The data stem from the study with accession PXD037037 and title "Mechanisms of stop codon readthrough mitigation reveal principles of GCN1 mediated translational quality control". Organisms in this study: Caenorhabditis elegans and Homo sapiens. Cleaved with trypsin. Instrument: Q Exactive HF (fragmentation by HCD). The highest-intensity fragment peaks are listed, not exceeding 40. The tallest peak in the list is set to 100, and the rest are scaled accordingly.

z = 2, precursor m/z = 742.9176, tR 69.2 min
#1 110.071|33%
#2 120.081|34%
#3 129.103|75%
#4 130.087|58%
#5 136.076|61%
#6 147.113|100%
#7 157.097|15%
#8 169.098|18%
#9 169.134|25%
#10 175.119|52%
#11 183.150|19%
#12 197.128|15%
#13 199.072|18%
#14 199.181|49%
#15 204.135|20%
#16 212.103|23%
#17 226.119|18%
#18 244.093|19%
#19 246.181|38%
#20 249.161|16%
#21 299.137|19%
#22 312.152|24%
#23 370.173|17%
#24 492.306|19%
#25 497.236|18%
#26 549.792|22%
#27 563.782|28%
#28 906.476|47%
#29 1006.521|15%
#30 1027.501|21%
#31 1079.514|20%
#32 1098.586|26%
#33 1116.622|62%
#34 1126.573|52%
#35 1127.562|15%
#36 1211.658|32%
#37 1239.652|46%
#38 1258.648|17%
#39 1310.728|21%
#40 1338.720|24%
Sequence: LIC(cam)DGRPASGVLVK
Confidence in the match: 0.90
Molecular formula: C64H113N19O19S; Error: +1.7 ppm; Share of listed intensity explained: 46%; Bonds covered: 6 of 13; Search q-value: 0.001; Precursor neutral mass: 1483.821 Da
Marked peaks:
mz,ion
147.11,y1
129.10,y1-H2O
130.09,y1-NH3
1126.57,b11
199.18,a2
1239.65,b12
246.18,y2
1211.66,a12
563.78,b11++
1338.72,b13
1027.50,b10
1310.73,a13
492.31,y10++
1258.65,y12